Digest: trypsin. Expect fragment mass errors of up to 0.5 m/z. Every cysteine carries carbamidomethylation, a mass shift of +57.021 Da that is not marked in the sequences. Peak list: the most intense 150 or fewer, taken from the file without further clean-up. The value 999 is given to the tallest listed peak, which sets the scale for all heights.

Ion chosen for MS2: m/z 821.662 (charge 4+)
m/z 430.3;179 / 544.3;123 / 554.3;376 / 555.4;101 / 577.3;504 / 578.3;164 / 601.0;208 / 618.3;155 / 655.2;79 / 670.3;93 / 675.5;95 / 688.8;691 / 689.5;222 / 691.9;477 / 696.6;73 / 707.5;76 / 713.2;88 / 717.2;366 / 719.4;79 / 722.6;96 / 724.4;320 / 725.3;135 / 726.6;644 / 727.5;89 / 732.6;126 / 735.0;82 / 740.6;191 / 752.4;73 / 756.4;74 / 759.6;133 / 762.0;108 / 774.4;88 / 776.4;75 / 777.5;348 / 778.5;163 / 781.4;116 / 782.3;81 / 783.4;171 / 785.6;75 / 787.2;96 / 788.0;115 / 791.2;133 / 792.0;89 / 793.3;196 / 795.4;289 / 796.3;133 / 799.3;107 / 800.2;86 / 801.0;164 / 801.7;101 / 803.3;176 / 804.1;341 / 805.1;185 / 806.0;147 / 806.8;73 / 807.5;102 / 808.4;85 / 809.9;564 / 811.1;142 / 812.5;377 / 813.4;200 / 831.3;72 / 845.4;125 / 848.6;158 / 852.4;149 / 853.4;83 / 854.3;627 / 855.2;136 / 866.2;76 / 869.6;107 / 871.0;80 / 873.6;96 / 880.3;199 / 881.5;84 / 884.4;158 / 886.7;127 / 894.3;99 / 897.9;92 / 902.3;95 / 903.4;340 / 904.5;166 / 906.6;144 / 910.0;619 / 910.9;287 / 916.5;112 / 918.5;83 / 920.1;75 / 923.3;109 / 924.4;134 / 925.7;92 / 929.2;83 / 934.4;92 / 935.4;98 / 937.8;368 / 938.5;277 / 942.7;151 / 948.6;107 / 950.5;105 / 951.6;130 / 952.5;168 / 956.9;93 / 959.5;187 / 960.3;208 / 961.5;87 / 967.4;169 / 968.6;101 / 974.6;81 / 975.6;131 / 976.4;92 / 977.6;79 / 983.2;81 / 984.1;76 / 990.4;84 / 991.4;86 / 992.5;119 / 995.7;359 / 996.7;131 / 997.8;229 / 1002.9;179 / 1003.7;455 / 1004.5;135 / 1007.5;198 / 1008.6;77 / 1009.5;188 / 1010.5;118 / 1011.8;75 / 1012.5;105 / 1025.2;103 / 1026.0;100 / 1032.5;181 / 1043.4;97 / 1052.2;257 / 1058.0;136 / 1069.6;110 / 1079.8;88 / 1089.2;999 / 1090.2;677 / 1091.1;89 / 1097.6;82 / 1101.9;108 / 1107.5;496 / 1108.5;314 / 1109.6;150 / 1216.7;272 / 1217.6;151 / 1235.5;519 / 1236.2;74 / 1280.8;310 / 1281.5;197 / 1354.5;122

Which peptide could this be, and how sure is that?
LYELESLKKEDDTAAYHGLPSAQFFASPR
Posterior probability: 99%

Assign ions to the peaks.
y4 430.3
y10++ 554.3
y5 577.3
y5 13C 578.3
b18+++ 688.8
y6 724.4
y6 13C 725.3
b19+++ 726.6
y7 852.4
y7 13C 853.4
b15++ or b23+++ 854.3
b24+++ 903.4
y8 923.3
b16++ 935.4
y18++ 968.6
b18++ 1032.5
b19++ 1089.2
y10 1107.5
y10 13C 1108.5
b22++ or b10-NH3 1216.7
b23++ 1280.8

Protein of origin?
Vesicular integral-membrane protein VIP36 (CGI_10007093, K1P8G6), residues 288 to 316.

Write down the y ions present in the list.
y4, y5, y6, y7, y8, y10 and y18.

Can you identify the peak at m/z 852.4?
The ion observed at m/z 852.4 is y7. It represents the last 7 residues (QFFASPR), charge 1+.